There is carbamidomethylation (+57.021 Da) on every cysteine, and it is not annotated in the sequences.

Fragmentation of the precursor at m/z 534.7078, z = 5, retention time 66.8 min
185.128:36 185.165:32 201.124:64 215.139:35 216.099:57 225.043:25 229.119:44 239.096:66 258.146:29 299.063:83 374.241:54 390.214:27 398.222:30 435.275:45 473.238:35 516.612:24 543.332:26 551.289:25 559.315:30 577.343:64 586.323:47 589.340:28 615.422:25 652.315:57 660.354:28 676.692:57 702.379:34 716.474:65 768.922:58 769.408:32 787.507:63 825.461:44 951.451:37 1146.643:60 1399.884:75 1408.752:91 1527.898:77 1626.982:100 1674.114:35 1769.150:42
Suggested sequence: SKEQLESQLVELKQELATLKVQK (90%)
Formula: C117H205N31O39
Monoisotopic mass: 2668.5011 Da
Precursor error: +0.6 ppm
Cleavages seen: 8 of 22
Source protein: Large ribosomal subunit protein uL29 (RPL35, A0A1D8PK30)
Residues: 13-35
Species: Candida albicans
Neutral mass: 2668.503 Da
Order not fixed by the main ion series: S1-Q4, E6-L9, E11-L16, L19-K20, V21-K23
What each peak is: 374.241 y3, 615.422 y5, 716.474 y6, 787.507 y7, 1527.898 y13, 1626.982 y14, 473.238 b4, 586.323 b5, 258.146 y2-NH3

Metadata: The sample derives from Candida albicans. Sample conditions: strain: T0; genotype: wild type; material: cells; medium: YPD; time: exponential phase (OD 1.0-1.5). Enzyme: trypsin. Instrument of acquisition: Q Exactive.